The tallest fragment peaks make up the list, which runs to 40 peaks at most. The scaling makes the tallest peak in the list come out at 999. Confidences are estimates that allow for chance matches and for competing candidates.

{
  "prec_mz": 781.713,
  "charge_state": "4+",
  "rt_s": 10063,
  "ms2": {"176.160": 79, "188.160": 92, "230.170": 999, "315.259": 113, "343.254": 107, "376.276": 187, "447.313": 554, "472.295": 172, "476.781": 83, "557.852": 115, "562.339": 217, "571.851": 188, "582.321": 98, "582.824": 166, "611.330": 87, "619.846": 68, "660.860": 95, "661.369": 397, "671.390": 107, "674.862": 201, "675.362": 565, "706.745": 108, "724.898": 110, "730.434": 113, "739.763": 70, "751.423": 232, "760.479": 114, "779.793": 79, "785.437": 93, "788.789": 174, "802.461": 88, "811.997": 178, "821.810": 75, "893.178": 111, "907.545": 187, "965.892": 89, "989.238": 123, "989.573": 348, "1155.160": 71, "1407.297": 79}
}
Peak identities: -
Hits: no confident match

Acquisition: Sample from Mus musculus. Sample conditions: strain: C57BL/6 background; material: tibialis anterior muscle; health: mixed: healthy and Duchenne muscular dystrophy models; time: 16 weeks of age; multiplexed genotypes: wild type, mdx, mdx52 (3 mice each). Enzymatic digestion was performed using trypsin. Run on Q Exactive, fragmented with HCD.